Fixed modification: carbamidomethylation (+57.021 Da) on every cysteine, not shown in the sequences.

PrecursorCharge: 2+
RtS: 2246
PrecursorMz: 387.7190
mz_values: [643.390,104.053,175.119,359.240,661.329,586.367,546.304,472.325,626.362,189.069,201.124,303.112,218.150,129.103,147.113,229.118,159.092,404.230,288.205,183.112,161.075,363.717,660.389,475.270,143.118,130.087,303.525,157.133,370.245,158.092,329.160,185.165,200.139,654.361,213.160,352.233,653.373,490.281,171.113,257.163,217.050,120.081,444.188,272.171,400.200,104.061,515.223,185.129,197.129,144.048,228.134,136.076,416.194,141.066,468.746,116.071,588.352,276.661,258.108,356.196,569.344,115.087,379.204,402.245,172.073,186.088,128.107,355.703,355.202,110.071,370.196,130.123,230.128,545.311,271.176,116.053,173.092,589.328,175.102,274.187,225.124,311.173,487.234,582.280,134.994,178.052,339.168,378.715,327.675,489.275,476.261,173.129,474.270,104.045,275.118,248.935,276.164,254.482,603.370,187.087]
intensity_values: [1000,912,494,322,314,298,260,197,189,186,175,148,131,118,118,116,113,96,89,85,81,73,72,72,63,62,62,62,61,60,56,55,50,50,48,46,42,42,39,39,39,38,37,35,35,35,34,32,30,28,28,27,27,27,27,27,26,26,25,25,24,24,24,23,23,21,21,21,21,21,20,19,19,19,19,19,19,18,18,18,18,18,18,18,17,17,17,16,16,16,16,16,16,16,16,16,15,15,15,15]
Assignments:
mz,ion
643.39,y6
104.05,Imm-M
175.12,y1
359.24,y3
586.37,y5
472.33,y4
626.36,y6-17
189.07,b2
303.11,b3
288.21,y2
161.08,a2
157.13,internal LA-28
158.09,y1-17
200.14,internal NL-28
185.13,internal LA
228.13,internal NL
416.19,b4
356.20,internal GNLA
569.34,y5-17
379.20,prec-17(2+)
172.07,internal GN
271.18,y2-17
487.23,b5
378.72,prec-18(2+)
275.12,a3
Peptide: MGNLAIR (near certain)
PTMs: none
Intensity explained: 55%
Cleavages seen: 6 of 6
Source protein: acetate--CoA ligase (acsA, A0ABT6TID4)
Location: 405-411
Neutral mass: 773.423 Da
Residues the ladder does not order: none

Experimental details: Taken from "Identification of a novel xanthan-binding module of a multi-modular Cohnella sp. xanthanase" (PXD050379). This sample is of Cohnella sp. origin. Sample conditions: strain: 56 VKM B-36720; genome: JAZDQE000000000; material: culture supernatant (secretome); extract: in-gel tryptic digest. The proteins had been digested by trypsin. The instrument was Q Exactive HF, and the fragmentation method was HCD.